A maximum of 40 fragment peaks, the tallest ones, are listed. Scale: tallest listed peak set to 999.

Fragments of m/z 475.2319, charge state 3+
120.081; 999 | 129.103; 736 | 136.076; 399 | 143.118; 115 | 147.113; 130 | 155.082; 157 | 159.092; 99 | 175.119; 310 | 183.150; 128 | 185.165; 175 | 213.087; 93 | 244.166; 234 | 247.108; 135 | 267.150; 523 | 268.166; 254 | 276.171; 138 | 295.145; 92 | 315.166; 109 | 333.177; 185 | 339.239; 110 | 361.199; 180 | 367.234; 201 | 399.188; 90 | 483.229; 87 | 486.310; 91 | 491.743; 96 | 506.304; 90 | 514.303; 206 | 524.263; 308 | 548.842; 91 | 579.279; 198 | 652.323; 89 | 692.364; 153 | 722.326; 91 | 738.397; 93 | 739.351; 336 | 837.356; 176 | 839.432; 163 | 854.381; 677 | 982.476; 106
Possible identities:
1. FFFKDSQYWR: 0.99
Elemental formula: C71H90N16O16
Monoisotopic mass: 1422.6721 Da
Cleavages seen: 8 of 9
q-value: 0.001
Protein: Proteoglycan 4 (PRG4, Q92954)
Position in protein: 1209-1218
Organism: Homo sapiens
Stretches of unproven order: none
Peak labels: 175.119 = y1, 361.199 = y2, 524.263 = y3, 652.323 = y4, 739.351 = y5, 854.381 = y6, 982.476 = y7, 491.743 = y7++, 295.145 = b2, 722.326 = y5-NH3, 837.356 = y6-NH3, 483.229 = y7-NH3++, 267.150 = a2, 276.171 = int(FK), 120.081 = imm(F), 136.076 = imm(Y), 159.092 = imm(W)

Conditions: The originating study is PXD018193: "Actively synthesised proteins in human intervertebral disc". The sample was taken from Homo sapiens. Sample details: material: nucleus pulposus; treatment: ex vivo explant culture with heavy arginine and lysine in hypoxia (1% oxygen); time: 7 days; medium: arginine- and lysine-free alpha-MEM with 10% dialysed FBS, Arg6 and Lys4. Digestion was done with trypsin. Data were collected with HCD fragmentation on Orbitrap Fusion Lumos.